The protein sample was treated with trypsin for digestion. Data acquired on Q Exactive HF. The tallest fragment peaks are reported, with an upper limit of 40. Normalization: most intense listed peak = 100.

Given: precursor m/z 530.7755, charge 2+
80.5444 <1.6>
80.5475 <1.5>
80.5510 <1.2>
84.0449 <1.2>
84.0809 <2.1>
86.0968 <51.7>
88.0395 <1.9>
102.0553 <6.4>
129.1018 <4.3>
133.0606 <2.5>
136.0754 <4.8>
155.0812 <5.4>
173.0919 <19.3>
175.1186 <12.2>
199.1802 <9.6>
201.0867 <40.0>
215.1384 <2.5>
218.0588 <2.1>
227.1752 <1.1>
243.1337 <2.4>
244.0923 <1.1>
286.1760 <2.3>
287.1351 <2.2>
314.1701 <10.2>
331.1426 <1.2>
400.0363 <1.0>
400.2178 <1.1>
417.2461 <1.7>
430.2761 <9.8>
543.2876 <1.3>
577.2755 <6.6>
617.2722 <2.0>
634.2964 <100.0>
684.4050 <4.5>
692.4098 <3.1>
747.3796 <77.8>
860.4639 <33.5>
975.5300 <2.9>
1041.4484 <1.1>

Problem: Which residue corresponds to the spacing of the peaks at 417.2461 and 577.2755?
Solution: Gap of 160.0294 observed, consistent with residue mass 160.0306 for cysteine (C) with carbamidomethylation.

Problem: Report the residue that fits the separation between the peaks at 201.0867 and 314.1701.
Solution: It works out to 113.0834, which fits leucine or isoleucine (L/I) (residue mass 113.0841).

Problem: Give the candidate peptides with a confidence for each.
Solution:
#1 AEIIGC(cam)LER, confident, 99%

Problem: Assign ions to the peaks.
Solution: imm(E-H2O) = 84.04 | imm(L/I) = 86.10 | imm(E) = 102.06 | a2 = 173.09 | y1 = 175.12 | internal-II-CO = 199.18 | b2 = 201.09 | internal-EI-CO = 215.14 | internal-GC(cam) = 218.06 | internal-II = 227.18 | internal-EI = 243.13 | a3 = 286.18 | y2-NH3 = 287.14 | b3 = 314.17 | internal-IGC(cam) = 331.14 | y3-NH3 = 400.22 | y3 = 417.25 | y4 = 577.28 | y5-NH3 = 617.27 | y5 = 634.30 | y6 = 747.38 | y7 = 860.46

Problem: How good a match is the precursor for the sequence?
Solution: Calculated m/z 530.7764 implies an error of -1.7 ppm.

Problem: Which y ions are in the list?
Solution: y1, y3, y4, y5, y6 and y7.